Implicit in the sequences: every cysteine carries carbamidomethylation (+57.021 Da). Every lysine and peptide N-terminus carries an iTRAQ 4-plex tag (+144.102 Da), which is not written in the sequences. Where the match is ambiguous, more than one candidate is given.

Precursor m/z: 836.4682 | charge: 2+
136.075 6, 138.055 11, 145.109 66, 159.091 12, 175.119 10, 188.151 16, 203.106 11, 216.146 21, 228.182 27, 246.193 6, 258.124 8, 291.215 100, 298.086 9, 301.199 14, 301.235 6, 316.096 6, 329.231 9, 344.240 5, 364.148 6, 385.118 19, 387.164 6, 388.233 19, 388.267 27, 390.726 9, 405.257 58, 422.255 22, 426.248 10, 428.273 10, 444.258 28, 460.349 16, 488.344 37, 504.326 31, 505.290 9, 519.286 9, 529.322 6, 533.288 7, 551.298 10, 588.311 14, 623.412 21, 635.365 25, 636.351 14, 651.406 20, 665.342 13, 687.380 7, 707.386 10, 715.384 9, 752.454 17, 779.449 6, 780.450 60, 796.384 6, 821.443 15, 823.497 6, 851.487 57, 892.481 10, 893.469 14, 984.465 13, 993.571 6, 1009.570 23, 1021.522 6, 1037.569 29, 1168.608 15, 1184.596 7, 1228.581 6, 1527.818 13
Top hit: AKYEAWMVNK - 99%
PTMs: only the fixed ones
Theoretical neutral mass: 1670.9180 Da
Share of listed intensity explained: 66%
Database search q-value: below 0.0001
From protein: Diazepam-binding inhibitor-like 5 (Dbil5, O09035)
Protein positions: 54-63
Measured neutral mass: 1670.922 Da
Order not fixed by the main ion series: none
Interpreted peaks:
291.22,y1
145.11,cleaved tag
780.45,b4
405.26,y2
851.49,b5
488.34,b2
504.33,y3
1037.57,b6
635.37,y4
1009.57,a6
623.41,a3
216.15,b1
651.41,b3
388.23,y2-NH3
752.45,a4
188.15,a1
460.35,a2
1168.61,b7
821.44,y5
636.35,KYEA internal
159.09,W immonium
426.25,b5++
892.48,y6
519.29,b6++
258.12,AW internal
1184.60,y8
823.50,a5
387.16,EAW internal
1021.52,y7
136.08,Y immonium
364.15,YEA internal

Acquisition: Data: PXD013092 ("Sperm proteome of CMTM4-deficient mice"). The analysed material came from Mus musculus. Recorded for this sample: material: sperm; itraq mix: Cmtm4 knockout and wild type. The digesting enzyme was trypsin. The measurements were made on Q Exactive.